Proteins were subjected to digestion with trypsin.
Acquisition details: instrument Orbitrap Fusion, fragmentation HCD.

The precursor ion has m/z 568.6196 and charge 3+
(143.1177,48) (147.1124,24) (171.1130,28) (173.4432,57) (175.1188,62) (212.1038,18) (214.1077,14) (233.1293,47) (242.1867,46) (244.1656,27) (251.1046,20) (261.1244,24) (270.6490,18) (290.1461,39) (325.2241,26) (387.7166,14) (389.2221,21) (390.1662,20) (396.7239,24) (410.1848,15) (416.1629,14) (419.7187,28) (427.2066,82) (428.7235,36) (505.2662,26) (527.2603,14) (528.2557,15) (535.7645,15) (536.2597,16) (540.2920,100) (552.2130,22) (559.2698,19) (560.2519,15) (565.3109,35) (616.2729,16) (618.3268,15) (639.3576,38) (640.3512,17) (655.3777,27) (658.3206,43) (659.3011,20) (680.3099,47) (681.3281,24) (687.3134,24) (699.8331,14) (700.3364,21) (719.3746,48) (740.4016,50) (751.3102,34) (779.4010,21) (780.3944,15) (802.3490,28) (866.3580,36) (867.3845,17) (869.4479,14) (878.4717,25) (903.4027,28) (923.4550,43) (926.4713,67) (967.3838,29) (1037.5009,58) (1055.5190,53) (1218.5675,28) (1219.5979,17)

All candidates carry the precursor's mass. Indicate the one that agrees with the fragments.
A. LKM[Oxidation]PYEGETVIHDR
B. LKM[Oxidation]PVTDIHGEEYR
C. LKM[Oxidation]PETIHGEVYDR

The answer is A. Per candidate, the matched b and y ions number 16 for A, 6 for B and 7 for C.

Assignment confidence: 99%
Peaks accounted for: 175.1188: y1, 290.1461: y2, 427.2066: y3, 214.1077: y3²⁺, 540.2920: y4, 270.6490: y4²⁺, 639.3576: y5, 740.4016: y6, 869.4479: y7, 926.4713: y8, 1055.5190: y9, 528.2557: y9²⁺, 1218.5675: y10, 658.3206: y11²⁺, 242.1867: b2, 389.2221: b3, 410.1848: y3-NH3, 1037.5009: y9-H2O, 325.2241: b3-CH4SO, 390.1662: int PYE